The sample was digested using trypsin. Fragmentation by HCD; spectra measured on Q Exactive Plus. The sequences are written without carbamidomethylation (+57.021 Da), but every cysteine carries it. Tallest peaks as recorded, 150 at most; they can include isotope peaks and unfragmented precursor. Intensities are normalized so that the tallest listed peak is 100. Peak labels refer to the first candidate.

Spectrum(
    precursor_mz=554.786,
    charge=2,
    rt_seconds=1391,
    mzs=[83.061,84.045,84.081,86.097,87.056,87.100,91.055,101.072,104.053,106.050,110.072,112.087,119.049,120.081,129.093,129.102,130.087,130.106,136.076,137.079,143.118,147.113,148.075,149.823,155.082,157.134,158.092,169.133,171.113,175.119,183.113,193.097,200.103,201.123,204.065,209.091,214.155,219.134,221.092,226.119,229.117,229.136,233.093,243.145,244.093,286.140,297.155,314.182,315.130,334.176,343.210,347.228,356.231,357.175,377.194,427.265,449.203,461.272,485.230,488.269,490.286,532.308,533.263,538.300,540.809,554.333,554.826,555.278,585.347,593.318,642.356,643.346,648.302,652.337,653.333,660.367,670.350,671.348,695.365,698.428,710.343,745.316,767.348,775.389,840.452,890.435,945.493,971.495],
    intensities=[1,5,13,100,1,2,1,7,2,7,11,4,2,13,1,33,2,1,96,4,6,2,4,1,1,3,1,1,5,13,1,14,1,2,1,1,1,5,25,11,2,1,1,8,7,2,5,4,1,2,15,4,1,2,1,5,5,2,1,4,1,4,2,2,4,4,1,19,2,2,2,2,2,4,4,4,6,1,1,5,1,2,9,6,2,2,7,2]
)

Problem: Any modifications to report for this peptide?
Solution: The answer is no.

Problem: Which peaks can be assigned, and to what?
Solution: 106.050 y1, 219.134 y2, 347.228 y3, 461.272 y4, 532.308 y5, 660.367 y6, 775.389 y7, 945.493 y9, 221.092 b2, 334.176 b3, 449.203 b4, 648.302 b6, 890.435 b8, 201.123 y2-18, 642.356 y6-18, 643.346 y6-17, 745.316 b7-17, 193.097 a2, 143.118 internal GL-28, 171.113 internal GL, 200.103 internal QA, 229.117 internal LD, 243.145 internal NK, 244.093 internal DQ, 286.140 internal GLD, 314.182 internal ANK, 315.130 internal DQA, 356.231 internal NKL, 357.175 internal LDQ, 427.265 internal ANKL, 84.045 imm Q-17, 84.081 imm K-17, 86.097 imm L/I, 87.056 imm N, 101.072 imm Q, 136.076 imm Y, 87.100 imm L/I 13C, 137.079 imm Y 13C

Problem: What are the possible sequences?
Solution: YGLDQANKLS - 0.99

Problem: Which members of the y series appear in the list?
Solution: y1, y2, y3, y4, y5, y6, y7 and y9.

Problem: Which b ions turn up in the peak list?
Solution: b2, b3, b4, b6 and b8.

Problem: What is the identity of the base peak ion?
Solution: Ion: imm L/I. m/z: 86.097. Corresponds to the immonium ion of leucine or isoleucine.

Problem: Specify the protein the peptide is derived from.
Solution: TraB superfamily protein (CCNA_02312, A0A0H3CA42), residues 94 to 103.